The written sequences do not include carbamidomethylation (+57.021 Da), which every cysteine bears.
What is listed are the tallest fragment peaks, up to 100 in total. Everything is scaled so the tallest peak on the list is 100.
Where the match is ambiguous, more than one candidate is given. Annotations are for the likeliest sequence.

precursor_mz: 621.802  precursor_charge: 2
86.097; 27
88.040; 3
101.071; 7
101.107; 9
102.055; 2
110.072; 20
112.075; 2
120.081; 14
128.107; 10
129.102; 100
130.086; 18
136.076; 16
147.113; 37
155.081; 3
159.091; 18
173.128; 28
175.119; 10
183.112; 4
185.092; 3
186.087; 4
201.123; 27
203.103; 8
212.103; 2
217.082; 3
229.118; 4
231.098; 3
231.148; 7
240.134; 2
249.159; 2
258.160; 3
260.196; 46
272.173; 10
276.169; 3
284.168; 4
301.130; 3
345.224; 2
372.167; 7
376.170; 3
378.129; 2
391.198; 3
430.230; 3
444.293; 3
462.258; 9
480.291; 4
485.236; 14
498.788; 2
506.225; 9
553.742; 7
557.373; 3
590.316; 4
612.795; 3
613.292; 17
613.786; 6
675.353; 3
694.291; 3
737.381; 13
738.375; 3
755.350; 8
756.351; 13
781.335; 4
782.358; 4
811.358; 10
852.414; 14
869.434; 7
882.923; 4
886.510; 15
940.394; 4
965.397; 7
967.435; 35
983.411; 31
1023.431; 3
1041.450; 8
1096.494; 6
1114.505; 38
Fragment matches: [(129.102, "y1-18"), (260.196, "y2"), (1114.505, "y9"), (147.113, "y1"), (967.435, "y8"), (983.411, "b8"), (201.123, "int. DL-28"), (86.097, "immonium L/I"), (130.086, "y1-17"), (613.292, "parent-17^2+"), (120.081, "immonium F"), (852.414, "y7"), (737.381, "y6"), (462.258, "y4"), (506.225, "b4"), (101.107, "a1"), (965.397, "b8-18"), (101.071, "immonium Q"), (1096.494, "b9"), (590.316, "y5"), (229.118, "int. DL"), (612.795, "parent-18^2+"), (276.169, "b2"), (258.160, "b2-18"), (391.198, "b3"), (88.040, "immonium D"), (378.129, "int. FDD")]
Plausible peptides:
1. KFDDFQSDLK (very strong, 99%)
Mods: none
Molecular formula: C56H83N13O19
Bonds covered: 8 of 9
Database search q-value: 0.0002
Precursor neutral mass: 1241.589 Da
Residues the ladder does not order: S7-D8

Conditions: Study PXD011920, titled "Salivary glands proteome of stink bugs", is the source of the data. Enzymatic digestion was performed using trypsin. The mass spectrometer used for acquisition was Q Exactive Plus.